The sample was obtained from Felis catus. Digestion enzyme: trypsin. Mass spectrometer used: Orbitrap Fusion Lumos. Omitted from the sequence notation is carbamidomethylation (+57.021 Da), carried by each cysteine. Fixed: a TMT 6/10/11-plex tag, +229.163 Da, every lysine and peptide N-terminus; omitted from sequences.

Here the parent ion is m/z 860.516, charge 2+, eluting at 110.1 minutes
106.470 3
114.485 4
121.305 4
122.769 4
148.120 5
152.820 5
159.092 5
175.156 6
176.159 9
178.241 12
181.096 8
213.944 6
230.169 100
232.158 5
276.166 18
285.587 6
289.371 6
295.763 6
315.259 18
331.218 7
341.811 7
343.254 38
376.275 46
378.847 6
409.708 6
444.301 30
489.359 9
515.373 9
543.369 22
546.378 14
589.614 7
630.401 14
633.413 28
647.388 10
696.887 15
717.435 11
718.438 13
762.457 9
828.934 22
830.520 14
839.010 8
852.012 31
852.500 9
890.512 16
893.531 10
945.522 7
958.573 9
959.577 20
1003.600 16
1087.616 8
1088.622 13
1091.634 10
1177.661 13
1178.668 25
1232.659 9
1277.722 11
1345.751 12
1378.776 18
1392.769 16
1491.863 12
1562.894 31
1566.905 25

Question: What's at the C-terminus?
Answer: K, lysine.

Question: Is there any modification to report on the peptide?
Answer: Negative.

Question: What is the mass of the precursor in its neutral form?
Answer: With 1.00728 as the proton mass, (m/z − 1.00728) × 2 = 1719.017 Da.

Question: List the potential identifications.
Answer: LTVSSLQESGLK (prob. 99%)

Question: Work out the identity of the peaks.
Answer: 376.275 y1 | 489.359 y2 | 546.378 y3 | 633.413 y4 | 762.457 y5 | 890.512 y6 | 1003.600 y7 | 1177.661 y9 | 343.254 b1 | 444.301 b2 | 543.369 b3 | 630.401 b4 | 717.435 b5 | 830.520 b6 | 958.573 b7 | 1087.616 b8 | 315.259 a1 | 515.373 a3 | 230.169 whole tag

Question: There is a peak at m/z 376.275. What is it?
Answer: At m/z 376.275: y1, corresponding to the last residue (K), charge 1+.